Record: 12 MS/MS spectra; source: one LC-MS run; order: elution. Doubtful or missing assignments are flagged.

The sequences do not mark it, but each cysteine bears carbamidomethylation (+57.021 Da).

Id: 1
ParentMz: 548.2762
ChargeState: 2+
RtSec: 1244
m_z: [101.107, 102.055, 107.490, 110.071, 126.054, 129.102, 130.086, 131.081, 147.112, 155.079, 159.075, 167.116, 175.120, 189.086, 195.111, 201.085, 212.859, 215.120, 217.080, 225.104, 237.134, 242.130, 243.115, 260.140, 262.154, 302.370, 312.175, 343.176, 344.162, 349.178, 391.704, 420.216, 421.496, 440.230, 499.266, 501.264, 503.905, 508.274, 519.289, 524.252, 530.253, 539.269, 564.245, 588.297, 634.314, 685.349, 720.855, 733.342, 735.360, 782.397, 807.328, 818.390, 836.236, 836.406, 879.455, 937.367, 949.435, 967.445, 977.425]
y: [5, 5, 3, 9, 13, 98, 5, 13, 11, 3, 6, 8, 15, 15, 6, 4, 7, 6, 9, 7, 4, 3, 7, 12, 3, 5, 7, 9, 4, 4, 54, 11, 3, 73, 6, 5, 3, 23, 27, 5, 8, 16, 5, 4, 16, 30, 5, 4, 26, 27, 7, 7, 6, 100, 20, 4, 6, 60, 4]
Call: KMTTDVASSR (0.99)
Marked peaks:
101.107  a1
175.120  y1
242.130  b2-H2O
243.115  b2-NH3
260.140  b2
262.154  y2
343.176  b3-H2O
344.162  b3-NH3
349.178  y3
420.216  y4
501.264  y5-H2O
519.289  y5
539.269  precursor-H2O^2+
634.314  y6
735.360  y7
818.390  y8-H2O
836.406  y8
949.435  y9-H2O
967.445  y9

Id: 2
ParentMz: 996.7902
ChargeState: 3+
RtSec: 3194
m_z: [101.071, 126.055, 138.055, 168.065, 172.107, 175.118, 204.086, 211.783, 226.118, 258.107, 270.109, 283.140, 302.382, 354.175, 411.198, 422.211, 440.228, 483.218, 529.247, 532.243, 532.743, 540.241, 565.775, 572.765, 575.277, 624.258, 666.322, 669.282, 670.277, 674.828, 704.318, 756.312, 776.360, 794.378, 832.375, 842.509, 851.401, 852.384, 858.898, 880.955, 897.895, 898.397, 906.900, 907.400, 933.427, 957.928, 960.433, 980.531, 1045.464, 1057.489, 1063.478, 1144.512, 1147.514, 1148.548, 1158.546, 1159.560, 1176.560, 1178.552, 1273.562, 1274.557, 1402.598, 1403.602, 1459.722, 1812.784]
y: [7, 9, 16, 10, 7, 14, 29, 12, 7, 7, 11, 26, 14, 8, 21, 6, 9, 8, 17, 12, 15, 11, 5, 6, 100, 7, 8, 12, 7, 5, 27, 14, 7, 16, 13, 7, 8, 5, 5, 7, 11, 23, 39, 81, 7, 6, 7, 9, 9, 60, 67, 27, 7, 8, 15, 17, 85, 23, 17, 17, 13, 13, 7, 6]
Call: EGPRPEQGPDIPGQQEESPQQEPSSER (0.99)
Marked peaks:
101.071  imm Q
175.118  y1
226.118  int(PQ)
258.107  int(EQ)
270.109  int(GPD)
283.140  int(QGP)
354.175  int(PQQ)
411.198  int(PGQQ)
422.211  b4-H2O
440.228  b4
483.218  int(PQQE)
529.247  y9^2+
532.243  b10^2+
532.743  b10^2+ 13C
540.241  int(PGQQE)
572.765  y10^2+
575.277  y5
624.258  int(PEQGPD)
666.322  b6
669.282  int(PGQQEE)
670.277  int(PGQQEE) 13C
704.318  y6
776.360  b7-H2O
794.378  b7
832.375  y7
851.401  b8
897.895  y16-H2O^2+
898.397  y16-H2O^2+ 13C
906.900  y16^2+
907.400  y16^2+ 13C
957.928  b18-NH3^2+
960.433  y8
1045.464  b10-H2O
1057.489  y9
1063.478  b10
1144.512  y10
1158.546  b11-H2O
1159.560  b11-H2O 13C
1176.560  b11
1273.562  y11
1274.557  y11 13C
1402.598  y12
1403.602  y12 13C
1812.784  y16

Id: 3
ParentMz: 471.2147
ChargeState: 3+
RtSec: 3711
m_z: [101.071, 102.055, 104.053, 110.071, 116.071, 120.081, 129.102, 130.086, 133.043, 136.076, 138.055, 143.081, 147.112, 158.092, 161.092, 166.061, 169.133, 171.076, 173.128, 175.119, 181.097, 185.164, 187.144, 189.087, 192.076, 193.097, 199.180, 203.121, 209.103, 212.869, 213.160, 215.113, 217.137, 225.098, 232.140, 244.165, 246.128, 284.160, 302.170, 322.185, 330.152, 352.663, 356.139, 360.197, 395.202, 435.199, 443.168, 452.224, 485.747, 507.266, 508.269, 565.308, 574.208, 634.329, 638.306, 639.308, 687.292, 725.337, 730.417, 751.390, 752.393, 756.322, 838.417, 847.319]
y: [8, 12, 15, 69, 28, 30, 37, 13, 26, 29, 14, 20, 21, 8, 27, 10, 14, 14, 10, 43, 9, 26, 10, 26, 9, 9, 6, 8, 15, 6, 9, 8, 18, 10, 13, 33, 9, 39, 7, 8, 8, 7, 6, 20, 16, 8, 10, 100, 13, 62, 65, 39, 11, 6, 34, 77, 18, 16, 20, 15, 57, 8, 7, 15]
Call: AM[Oxidation]SHMLCIGYGR (0.80); or AMSHM[Oxidation]LCIGYGR (0.20)
Marked peaks, assuming the first:
104.053  imm M
110.071  imm H
133.043  imm C(cam)
136.076  imm Y
158.092  y1-NH3
175.119  y1
215.113  y2-NH3
232.140  y2
356.139  int(SHM)
395.202  y3
435.199  y4-NH3
443.168  b4
452.224  y4
565.308  y5
574.208  b5
687.292  b6
725.337  y6
838.417  y7
847.319  b7

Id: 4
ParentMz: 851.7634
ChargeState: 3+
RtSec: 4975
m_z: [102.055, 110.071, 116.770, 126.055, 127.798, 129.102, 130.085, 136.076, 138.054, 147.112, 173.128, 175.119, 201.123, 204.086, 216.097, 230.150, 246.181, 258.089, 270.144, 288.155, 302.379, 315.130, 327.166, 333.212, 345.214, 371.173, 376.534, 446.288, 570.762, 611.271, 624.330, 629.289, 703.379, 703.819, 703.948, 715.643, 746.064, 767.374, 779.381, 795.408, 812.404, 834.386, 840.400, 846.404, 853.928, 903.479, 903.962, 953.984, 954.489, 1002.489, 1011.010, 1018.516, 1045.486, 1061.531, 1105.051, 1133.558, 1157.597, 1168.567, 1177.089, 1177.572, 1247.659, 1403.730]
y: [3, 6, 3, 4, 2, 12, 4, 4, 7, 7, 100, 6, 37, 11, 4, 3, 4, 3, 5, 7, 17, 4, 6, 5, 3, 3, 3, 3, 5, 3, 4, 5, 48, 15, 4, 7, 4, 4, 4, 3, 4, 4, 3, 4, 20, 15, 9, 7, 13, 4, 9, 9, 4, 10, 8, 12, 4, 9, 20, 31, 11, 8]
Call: SLSGSTNTVSSEGVTKDSIPCLSVK (0.99)
Marked peaks:
102.055  imm E
129.102  y1-H2O
130.085  y1-NH3
147.112  y1
173.128  a2
201.123  b2
216.097  int(TN)
230.150  int(TK)
246.181  y2
258.089  int(PC)
270.144  b3-H2O
288.155  b3
327.166  b4-H2O
333.212  y3
371.173  int(IPC)
446.288  y4
624.330  y11^2+
629.289  b7-H2O
703.379  y6
853.928  y16^2+
903.479  y8
953.984  y18^2+
954.489  y18^2+ 13C
1002.489  y19-NH3^2+
1011.010  y19^2+
1018.516  y9
1045.486  b21-H2O^2+
1061.531  y20^2+
1105.051  y21^2+
1133.558  y22^2+
1168.567  y23-NH3^2+
1177.089  y23^2+
1177.572  y23^2+ 13C
1247.659  y11
1403.730  y13

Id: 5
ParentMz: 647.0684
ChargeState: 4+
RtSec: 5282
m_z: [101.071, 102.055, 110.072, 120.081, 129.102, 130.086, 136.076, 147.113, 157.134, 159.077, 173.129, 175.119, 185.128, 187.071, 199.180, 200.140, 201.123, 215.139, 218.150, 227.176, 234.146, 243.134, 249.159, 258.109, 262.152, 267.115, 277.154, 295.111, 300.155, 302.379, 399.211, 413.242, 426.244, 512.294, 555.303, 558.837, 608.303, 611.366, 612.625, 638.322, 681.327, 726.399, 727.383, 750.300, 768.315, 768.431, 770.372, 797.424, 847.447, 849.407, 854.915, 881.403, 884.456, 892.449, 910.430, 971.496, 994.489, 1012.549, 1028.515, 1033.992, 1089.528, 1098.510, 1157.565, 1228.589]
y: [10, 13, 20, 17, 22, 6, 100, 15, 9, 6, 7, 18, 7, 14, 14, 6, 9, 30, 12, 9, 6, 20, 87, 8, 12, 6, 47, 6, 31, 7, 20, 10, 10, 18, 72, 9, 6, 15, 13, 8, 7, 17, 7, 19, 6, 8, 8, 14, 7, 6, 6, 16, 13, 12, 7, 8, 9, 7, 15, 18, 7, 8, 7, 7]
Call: YLLEGTAETHELAEGSSADVLHSR (0.99)
Marked peaks:
102.055  imm E
110.072  imm H
136.076  imm Y
157.134  int(LA-CO)
159.077  int(GT)
175.119  y1
185.128  int(LA)
187.071  int(EG)
199.180  int(LL-CO)
215.139  int(LE-CO)
227.176  int(LL)
243.134  int(LE)
249.159  a2
258.109  int(AEG)
262.152  y2
277.154  b2
300.155  int(LEG)
399.211  y3
413.242  int(LLEG)
512.294  y4
611.366  y5
726.399  y6
770.372  y22^3+
797.424  y7
854.915  y16^2+
884.456  y8
910.430  y17-H2O^2+
971.496  y9
1028.515  y10
1033.992  y20^2+
1098.510  y21^2+
1157.565  y11
1228.589  y12

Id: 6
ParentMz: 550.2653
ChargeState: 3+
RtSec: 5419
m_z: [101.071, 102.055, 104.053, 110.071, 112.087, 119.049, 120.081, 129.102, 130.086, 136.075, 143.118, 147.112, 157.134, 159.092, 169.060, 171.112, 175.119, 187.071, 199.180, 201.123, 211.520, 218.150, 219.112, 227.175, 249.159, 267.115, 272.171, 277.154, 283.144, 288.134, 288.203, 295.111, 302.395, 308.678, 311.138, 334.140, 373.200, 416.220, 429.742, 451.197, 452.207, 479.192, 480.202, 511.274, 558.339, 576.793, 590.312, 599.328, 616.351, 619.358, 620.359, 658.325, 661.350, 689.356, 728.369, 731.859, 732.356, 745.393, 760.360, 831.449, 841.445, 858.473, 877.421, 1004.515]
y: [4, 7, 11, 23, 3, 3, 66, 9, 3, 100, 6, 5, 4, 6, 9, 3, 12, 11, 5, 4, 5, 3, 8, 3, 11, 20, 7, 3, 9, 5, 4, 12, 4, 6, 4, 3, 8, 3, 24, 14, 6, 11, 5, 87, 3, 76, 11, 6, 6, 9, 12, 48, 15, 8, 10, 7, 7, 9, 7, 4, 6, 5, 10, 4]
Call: EGFYMYIETSRPR (0.99)
Marked peaks:
102.055  a1
104.053  imm M
112.087  imm R-NH3
120.081  imm F
136.075  imm Y
169.060  b2-H2O
175.119  y1
187.071  b2
249.159  int(YI-CO)
267.115  int(YM-CO)
272.171  y2
277.154  int(YI)
283.144  int(FY-CO)
295.111  int(YM)
308.678  y5^2+
311.138  int(FY)
334.140  b3
373.200  y6^2+
429.742  y7^2+
479.192  b4-H2O
480.202  b4-H2O 13C
511.274  y8^2+
576.793  y9^2+
599.328  y5-NH3
616.351  y5
658.325  y10^2+
728.369  y6-NH3
731.859  y11^2+
732.356  y11^2+ 13C
745.393  y6
841.445  y7-NH3
858.473  y7
1004.515  y8-NH3

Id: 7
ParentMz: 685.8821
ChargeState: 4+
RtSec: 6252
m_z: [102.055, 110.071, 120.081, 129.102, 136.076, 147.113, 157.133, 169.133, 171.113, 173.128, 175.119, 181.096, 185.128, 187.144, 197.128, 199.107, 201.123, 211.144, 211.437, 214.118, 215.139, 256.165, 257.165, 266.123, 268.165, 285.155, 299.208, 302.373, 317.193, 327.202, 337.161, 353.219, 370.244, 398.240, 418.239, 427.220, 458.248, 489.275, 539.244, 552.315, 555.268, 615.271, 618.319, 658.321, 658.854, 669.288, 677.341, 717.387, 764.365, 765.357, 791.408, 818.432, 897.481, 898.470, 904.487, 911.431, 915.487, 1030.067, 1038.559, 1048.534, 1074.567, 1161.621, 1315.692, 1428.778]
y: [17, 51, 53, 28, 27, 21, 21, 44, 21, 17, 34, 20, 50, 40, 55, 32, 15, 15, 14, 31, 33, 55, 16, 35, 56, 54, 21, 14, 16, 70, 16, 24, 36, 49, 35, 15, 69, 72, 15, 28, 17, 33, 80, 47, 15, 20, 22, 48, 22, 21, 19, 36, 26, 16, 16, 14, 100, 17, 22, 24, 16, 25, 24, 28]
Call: LAAAAPVAPTAIVTAHADAIPTVEATAAR (0.90)
Marked peaks:
102.055  imm E
110.071  imm H
157.133  a2
169.133  int(PV-CO)
171.113  int(VA)
173.128  int(VT-CO)
175.119  y1
181.096  int(PT-H2O)
185.128  b2
197.128  int(PV)
199.107  int(PT)
201.123  int(VT)
211.144  int(IP)
214.118  int(AAA)
256.165  b3
257.165  b3 13C
268.165  int(APV)
285.155  int(AAAA)
299.208  a4
317.193  y3
327.202  b4
370.244  a5
398.240  b5
418.239  y4
427.220  int(PTVE)
458.248  y9^2+
489.275  y5
618.319  y6
717.387  y7
818.432  y8
897.481  y9-H2O
898.470  y9-NH3
915.487  y9
1038.559  y21^2+

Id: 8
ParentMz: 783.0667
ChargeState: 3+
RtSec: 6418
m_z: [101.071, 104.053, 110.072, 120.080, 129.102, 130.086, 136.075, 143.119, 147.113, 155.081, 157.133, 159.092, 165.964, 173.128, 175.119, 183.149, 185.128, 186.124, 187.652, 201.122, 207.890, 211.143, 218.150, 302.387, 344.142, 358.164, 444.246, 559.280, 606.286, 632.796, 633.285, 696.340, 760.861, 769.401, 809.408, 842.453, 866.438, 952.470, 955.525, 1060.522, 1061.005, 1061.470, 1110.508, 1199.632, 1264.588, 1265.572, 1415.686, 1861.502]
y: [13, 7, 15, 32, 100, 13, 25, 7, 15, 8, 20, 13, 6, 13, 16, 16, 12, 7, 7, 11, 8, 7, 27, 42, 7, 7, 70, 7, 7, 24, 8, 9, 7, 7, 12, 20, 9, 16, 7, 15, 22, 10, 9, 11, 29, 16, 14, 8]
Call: KVTVEDLFSEDFKIHDPEAK (0.90)
Marked peaks:
110.072  imm H
120.080  imm F
129.102  y1-H2O
130.086  y1-NH3
147.113  y1
201.122  y2-NH3
211.143  b2-NH3
218.150  y2
344.142  int(VED)
358.164  int(EDL)
444.246  y4
559.280  y5
696.340  y6
760.861  b13-H2O^2+
809.408  y7
952.470  b16^2+
1060.522  y18^2+
1199.632  y10
1415.686  y12

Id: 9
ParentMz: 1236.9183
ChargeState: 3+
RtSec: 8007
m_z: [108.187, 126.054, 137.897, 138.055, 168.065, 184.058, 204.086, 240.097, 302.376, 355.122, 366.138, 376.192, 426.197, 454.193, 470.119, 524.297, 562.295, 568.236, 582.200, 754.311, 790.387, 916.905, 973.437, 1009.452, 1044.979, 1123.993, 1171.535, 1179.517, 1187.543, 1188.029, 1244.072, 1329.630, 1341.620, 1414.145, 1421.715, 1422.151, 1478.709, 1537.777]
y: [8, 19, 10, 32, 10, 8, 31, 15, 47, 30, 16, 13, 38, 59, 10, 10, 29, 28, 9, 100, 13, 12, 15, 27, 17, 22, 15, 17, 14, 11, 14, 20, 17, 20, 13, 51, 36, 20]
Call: [Gln->pyro-Glu]-QQDVNWLGQGLIQSAAANTCTQGLEHDLDSVNSR (0.90)
Marked peaks:
240.097  b2
355.122  b3
376.192  y3
426.197  a4
454.193  b4
562.295  y5
568.236  b5
754.311  b6
790.387  y7
973.437  y17^2+
1171.535  y10
1187.543  y22^2+
1188.029  y22^2+ 13C
1244.072  y23^2+
1341.620  y12

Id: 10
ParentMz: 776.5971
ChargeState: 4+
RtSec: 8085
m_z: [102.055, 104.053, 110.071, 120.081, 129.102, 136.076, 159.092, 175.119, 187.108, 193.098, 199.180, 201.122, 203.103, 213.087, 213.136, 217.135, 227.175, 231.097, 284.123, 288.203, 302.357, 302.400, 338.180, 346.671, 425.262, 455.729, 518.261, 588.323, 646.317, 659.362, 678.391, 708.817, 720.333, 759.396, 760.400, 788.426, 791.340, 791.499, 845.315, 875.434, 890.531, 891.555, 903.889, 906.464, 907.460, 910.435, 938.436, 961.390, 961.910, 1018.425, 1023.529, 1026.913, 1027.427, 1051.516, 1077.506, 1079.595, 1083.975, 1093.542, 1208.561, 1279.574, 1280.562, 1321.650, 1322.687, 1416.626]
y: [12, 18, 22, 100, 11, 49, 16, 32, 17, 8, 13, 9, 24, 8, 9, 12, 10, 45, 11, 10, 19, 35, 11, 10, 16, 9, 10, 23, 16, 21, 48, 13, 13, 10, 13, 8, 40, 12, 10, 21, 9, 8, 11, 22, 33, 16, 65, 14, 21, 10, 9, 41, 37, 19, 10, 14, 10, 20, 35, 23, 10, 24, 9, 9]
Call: GYDRDIAFIMDDFQHAMSDSEAYHLR (0.99)
Marked peaks:
102.055  imm E
104.053  imm M
110.071  imm H
120.081  imm F
136.076  imm Y
175.119  y1
193.098  a2
213.136  y3^2+
288.203  y2
425.262  y3
588.323  y4
659.362  y5
708.817  y12^2+
720.333  b6
875.434  y7
903.889  y15^2+
910.435  a8
938.436  b8
961.390  y16^2+
1018.425  y17-NH3^2+
1023.529  a9
1026.913  y17^2+
1027.427  y17^2+ 13C
1051.516  b9
1077.506  y9
1279.574  y11
1280.562  b11-NH3
1416.626  y12
Likely interfering peptide: TELDWFLQDLDR [z=2] - b2 231.097, y4 518.261, y5 646.317, y6 759.396, y7 906.464

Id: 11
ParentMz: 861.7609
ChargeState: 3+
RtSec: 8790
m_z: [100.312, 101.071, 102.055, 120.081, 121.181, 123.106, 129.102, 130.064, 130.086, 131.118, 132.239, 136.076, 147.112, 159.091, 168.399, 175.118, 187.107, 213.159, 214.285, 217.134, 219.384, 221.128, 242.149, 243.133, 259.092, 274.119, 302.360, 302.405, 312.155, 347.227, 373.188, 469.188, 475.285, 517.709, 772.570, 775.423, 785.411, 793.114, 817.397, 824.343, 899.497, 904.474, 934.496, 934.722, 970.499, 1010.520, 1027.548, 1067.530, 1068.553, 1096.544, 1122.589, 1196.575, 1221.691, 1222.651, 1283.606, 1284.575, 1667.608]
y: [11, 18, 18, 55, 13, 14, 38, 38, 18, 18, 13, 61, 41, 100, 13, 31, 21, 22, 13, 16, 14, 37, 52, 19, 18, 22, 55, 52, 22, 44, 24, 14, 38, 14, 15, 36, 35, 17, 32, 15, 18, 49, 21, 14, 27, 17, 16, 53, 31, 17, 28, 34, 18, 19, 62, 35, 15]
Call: IQMLEGLLESWSEYENSVQSLK (0.99)
Marked peaks:
101.071  imm Q
102.055  imm E
129.102  y1-H2O
130.086  y1-NH3
136.076  imm Y
147.112  y1
159.091  imm W
187.107  int(SV)
242.149  b2
243.133  int(LE)
274.119  int(SW)
347.227  y3
373.188  b3
475.285  y4
775.423  y7
785.411  b7
904.474  y8
1010.520  b9-NH3
1027.548  b9
1067.530  y9
1196.575  y10
1283.606  y11

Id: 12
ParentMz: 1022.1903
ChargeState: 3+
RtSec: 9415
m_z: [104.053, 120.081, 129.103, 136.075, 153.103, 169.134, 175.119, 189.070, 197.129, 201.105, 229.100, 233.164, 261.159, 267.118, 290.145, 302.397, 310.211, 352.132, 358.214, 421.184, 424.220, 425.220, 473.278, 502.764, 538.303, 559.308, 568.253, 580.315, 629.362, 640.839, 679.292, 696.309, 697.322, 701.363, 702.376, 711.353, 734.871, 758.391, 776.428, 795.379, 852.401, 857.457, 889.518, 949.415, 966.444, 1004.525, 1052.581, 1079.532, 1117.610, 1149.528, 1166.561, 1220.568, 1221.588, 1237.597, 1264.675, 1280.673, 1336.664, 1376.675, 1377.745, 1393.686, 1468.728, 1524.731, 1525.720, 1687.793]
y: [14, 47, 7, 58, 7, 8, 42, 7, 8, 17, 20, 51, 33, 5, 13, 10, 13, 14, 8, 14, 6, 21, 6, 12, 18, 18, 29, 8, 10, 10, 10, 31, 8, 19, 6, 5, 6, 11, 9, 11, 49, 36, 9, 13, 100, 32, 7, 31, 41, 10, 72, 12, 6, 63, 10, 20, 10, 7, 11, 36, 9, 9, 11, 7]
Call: FIPMPVLYGVFLYMGVASLNGVQFMDR (0.99)
Marked peaks:
104.053  imm M
120.081  imm F
136.075  imm Y
169.134  int(PV-CO)
175.119  y1
189.070  int(MG)
197.129  int(PV)
201.105  int(PM-CO)
229.100  int(PM)
233.164  a2
261.159  b2
290.145  y2
310.211  int(PVL)
352.132  int(YMG)
358.214  b3
421.184  y3
424.220  int(FLY)
425.220  int(PMPV)
473.278  int(PVLY)
538.303  int(PMPVL)
568.253  y4
629.362  int(PVLYGV)
679.292  y5-NH3
696.309  y5
697.322  y5 13C
701.363  int(PMPVLY)
702.376  int(PMPVLY) 13C
795.379  y6
852.401  y7
949.415  y8-NH3
966.444  y8
1079.532  y9
1117.610  b10
1149.528  y10-NH3
1166.561  y10
1220.568  y11-NH3
1221.588  y11-NH3 13C
1237.597  y11
1264.675  b11
1336.664  y12
1393.686  y13
1524.731  y14
1525.720  y14 13C
1687.793  y15

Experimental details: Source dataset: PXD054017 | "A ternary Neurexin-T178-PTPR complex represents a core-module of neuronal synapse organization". The study covers Mus musculus and Rattus norvegicus. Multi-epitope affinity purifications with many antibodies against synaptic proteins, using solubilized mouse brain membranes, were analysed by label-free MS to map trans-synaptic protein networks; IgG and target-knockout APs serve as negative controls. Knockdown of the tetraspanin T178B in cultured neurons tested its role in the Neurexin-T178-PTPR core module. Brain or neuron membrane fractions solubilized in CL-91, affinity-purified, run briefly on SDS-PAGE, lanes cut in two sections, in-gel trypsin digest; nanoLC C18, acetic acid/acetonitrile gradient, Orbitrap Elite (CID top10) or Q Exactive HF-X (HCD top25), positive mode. Conditions of this sample: material: brain membrane fraction; treatment: none (input membranes); method: Q Exactive HF-X, HCD top25. The protease here was trypsin. Fragmentation: HCD.